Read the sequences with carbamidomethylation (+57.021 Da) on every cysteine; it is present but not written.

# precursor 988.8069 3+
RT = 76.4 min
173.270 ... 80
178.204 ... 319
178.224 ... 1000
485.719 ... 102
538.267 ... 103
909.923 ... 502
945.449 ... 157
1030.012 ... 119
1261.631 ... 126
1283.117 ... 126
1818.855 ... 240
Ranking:
1. VSGSATGTVSDLAPGQSGMDDMK[GG]LLEQR (prob. 60%)
Ion assignments:
y15++	909.923
y16++	945.449
y9	1261.631
y15	1818.855

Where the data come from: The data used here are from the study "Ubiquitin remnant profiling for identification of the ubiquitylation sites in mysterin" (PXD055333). Species sampled: Homo sapiens. Sample conditions: strain: HEK293T; material: cells; genotype: mysterin RING finger and ATPase mutant (H4014N/K2426A/K2775A) overexpression; extract: K-ε-GG ubiquitin remnant peptide enrichment. The proteins had been digested by trypsin. Setup: Orbitrap Fusion Lumos, HCD.